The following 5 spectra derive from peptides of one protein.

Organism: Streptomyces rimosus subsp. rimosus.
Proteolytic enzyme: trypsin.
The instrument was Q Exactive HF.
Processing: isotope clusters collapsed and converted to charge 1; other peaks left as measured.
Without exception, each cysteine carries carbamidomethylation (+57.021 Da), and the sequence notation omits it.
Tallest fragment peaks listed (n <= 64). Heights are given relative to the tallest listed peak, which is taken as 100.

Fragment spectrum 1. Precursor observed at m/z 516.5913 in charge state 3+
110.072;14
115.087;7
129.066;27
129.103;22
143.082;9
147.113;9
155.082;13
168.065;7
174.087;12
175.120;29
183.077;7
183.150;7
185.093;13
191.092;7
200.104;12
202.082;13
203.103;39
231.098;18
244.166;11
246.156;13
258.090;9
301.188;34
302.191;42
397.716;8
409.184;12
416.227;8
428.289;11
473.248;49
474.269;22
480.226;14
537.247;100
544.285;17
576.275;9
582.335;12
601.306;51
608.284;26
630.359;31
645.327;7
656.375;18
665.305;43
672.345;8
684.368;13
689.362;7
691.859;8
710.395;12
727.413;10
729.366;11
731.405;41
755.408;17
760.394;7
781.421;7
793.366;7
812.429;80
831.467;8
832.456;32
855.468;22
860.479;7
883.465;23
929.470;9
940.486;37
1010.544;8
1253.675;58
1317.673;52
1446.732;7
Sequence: TESRPLAGAGAGAM(+15.99)SR, firm, 99%
Assigned peaks: 537.247 y5, 812.429 b8, 1253.675 y14-CH4SO, 1317.673 y14, 601.306 y7-CH4SO, 473.248 y5-CH4SO, 665.305 y7, 203.103 a2, 940.486 b10, 175.120 y1, 129.066 int AG, 608.284 y6, 883.465 b9, 855.468 a9, 656.375 a6, 231.098 b2, 544.285 y6-CH4SO, 755.408 b7, 480.226 y4, 684.368 b6, 200.104 int AGA, 409.184 y3, 729.366 y9-CH4SO, 727.413 a7, 397.716 b8-H2O++, 672.345 y8-CH4SO, 1010.544 y12-CH4SO, 416.227 y4-CH4SO, 793.366 y9

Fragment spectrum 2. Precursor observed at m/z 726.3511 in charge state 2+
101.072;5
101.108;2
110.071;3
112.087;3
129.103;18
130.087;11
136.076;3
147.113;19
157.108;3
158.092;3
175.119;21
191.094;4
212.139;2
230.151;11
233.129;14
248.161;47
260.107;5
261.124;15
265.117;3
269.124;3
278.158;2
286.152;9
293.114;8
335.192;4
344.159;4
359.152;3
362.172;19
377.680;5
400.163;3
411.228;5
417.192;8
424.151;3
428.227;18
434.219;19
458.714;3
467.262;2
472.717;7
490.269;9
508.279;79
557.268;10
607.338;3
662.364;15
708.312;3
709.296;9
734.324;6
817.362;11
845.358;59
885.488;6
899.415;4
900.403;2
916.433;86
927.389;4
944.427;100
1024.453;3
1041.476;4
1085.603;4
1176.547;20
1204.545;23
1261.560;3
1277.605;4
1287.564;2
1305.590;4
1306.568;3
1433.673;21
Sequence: RVGDECQVPYTK, firm, 99%
Assigned peaks: 944.427 b8, 916.433 a8, 508.279 y4, 845.358 b7, 248.161 y2, 1204.545 b10, 1176.547 a10, 362.172 int PYT, 147.113 y1, 129.103 y1-H2O, 428.227 b4, 261.124 int PY, 233.129 int PY-CO, 130.087 y1-NH3, 230.151 y2-H2O, 817.362 a7, 557.268 b5, 490.269 y4-H2O, 472.717 b8++, 411.228 y3, 101.072 immonium Q, 1041.476 b9, 1305.590 b11, 344.159 int PYT-H2O, 1277.605 a11, 265.117 int YT, 1024.453 b9-NH3, 136.076 immonium Y, 359.152 b6++, 112.087 immonium R-NH3, 101.108 immonium K

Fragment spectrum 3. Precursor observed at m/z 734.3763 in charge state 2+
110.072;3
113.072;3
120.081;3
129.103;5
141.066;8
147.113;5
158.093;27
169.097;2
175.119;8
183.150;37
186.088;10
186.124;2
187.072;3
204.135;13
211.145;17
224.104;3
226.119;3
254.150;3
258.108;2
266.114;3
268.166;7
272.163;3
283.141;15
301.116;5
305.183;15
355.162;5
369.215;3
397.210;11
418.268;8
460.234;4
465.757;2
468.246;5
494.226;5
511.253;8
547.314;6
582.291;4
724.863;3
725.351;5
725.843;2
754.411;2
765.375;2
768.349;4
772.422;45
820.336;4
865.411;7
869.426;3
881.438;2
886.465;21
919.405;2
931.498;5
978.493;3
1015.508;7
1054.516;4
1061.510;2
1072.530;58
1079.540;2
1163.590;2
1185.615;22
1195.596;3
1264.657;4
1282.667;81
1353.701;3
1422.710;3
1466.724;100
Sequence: NAPLGENPQELTGK, firm, 99%
Assigned peaks: 1282.667 y12, 1072.530 y10, 772.422 y7, 183.150 int PL-CO, 158.093 a2, 1185.615 y11, 886.465 y8, 211.145 int PL, 283.141 b3, 305.183 y3, 204.135 y2, 397.210 int PLGE, 186.088 b2, 511.253 int PLGEN, 418.268 y4, 1015.508 y9, 268.166 int PLG, 547.314 y5, 355.162 int PQE, 301.116 int GEN, 129.103 y1-H2O, 147.113 y1, 468.246 int PQEL, 1054.516 y10-H2O, 1264.657 y12-H2O, 582.291 b6, 226.119 int PQ, 266.114 b3-NH3, 187.072 int GE, 1353.701 y13, 254.150 int LTG-H2O, 272.163 int LTG, 754.411 y7-H2O, 258.108 int QE, 169.097 int AP, 186.124 y2-H2O

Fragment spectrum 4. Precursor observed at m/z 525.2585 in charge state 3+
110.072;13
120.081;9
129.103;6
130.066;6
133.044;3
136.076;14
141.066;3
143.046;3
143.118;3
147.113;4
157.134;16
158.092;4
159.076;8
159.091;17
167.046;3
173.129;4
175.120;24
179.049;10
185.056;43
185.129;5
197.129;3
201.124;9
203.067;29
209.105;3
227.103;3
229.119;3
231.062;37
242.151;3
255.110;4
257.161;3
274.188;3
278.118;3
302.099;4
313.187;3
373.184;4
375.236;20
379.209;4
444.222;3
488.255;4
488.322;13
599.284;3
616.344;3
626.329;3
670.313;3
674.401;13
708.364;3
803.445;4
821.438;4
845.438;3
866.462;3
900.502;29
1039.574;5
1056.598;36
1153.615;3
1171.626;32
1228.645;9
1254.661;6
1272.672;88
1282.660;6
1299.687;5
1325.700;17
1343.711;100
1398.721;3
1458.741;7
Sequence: DDATDRPEWITVR, firm, 99%
Assigned peaks: 1343.711 y11, 1272.672 y10, 231.062 b2, 1056.598 y8, 1171.626 y9, 900.502 y7, 203.067 a2, 175.120 y1, 375.236 y3, 1325.700 y11-H2O, 159.091 immonium W, 488.322 y4, 674.401 y5, 201.124 int TV, 1458.741 y12, 1254.661 y10-H2O, 1039.574 y8-NH3, 302.099 b3, 158.092 y1-NH3, 803.445 y6, 373.184 int TDR, 173.129 int TV-CO, 257.161 y2-NH3, 274.188 y2, 444.222 int ATDR, 1153.615 y9-H2O, 227.103 int PE

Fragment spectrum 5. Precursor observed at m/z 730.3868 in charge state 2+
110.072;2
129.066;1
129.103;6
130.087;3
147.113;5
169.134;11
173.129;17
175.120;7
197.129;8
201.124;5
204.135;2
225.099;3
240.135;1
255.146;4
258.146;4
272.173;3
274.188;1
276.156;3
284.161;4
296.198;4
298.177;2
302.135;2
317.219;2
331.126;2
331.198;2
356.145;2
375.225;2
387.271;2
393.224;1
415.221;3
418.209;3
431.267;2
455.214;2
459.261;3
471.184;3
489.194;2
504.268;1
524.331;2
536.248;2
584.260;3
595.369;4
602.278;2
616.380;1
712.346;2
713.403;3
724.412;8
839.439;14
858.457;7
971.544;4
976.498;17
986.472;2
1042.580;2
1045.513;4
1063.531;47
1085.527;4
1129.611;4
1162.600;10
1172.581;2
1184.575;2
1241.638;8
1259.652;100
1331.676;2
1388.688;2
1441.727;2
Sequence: TVPVSHDEAHLVR, firm, 99%
Assigned peaks: 1259.652 y11, 1063.531 y9, 173.129 a2, 976.498 y8, 839.439 y7, 169.134 int VP-CO, 1162.600 y10, 1241.638 y11-H2O, 197.129 int VP, 724.412 y6, 175.120 y1, 201.124 b2, 595.369 y5, 296.198 int VPV, 284.161 int PVS, 1045.513 y9-H2O, 225.099 int SH, 524.331 y4, 536.248 int PVSHD, 387.271 y3, 110.072 immonium H, 298.177 b3, 274.188 y2

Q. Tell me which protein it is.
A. PRC-barrel domain protein (SRIMR7_11620, A0ABY3YY85).

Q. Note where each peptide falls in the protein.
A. NAPLGENPQELTGK (2-15), DDATDRPEWITVR (34-46), RVGDECQVPYTK (64-75), TESRPLAGAGAGAMSR (148-163), TVPVSHDEAHLVR (211-223).

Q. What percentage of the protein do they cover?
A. Coverage by residue: 68 of 321 (21%).